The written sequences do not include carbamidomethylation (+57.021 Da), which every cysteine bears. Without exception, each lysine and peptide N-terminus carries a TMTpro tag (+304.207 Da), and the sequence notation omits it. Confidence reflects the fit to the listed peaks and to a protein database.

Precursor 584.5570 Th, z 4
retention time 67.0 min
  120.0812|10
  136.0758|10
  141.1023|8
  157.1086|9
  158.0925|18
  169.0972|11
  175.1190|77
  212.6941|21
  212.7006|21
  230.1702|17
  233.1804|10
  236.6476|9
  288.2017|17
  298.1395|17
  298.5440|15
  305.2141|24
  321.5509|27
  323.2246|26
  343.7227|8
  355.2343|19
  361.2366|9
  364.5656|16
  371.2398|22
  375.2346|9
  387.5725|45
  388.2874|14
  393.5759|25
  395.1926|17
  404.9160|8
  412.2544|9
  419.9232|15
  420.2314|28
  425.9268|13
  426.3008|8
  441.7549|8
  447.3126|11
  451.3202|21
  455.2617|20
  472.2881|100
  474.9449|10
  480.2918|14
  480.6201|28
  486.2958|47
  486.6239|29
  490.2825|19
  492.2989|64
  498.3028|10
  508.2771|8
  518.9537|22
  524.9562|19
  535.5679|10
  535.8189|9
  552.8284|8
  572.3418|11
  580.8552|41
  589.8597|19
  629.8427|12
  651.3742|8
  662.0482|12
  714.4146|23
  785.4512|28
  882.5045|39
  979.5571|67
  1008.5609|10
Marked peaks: y1 175.12; y2 288.20; y3 375.23; y4 472.29; y4^2+ 236.65; y6 714.41; y7 785.45; y8 882.50; y8^2+ 441.75; y9 979.56; y9^2+ 490.28; b2^2+ 447.31; b2^3+ 298.54; y1-18 157.11; y1-17 158.09; y4-17 455.26; b5-98^2+ 629.84; internal-PAE 298.14; internal-PPAE 395.19; internal-PPAEL 508.28; tag ion 305.21
Candidate: KRS[Phospho]ES[Phospho]PPAELPSLR
Probability: 0.99
Other contenders: n/a
PTMs: phosphorylation on S3 and phosphorylation on S5
Chemical formula: C83[13C]14H167N23[15N]4O34P2
Error: -0.3 ppm
Bonds covered: 9 of 13
Source protein: E3 ubiquitin-protein ligase TRIP12 (Trip12, G5E870)
Protein's organism: Mus musculus
Measured neutral mass: 2334.199 Da
Residues the ladder does not order: K1-R2, S3-S5, E9-L10

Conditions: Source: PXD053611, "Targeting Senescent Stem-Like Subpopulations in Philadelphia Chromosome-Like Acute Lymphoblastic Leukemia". The sample comes from Mus musculus. Sample details: run type: fraction series; material: leukemia cells from xenograft; health: CRLF2-rearranged Ph-like B-cell acute lymphoblastic leukemia; treatment: ruxolitinib in vivo; extract: TiO2 phosphopeptide enrichment; mixed channels: ruxolitinib 0, 3, 7, 28, 56 days in two xenograft models; fraction: 14. The digestion used trypsin. Measured on Q Exactive HF (HCD).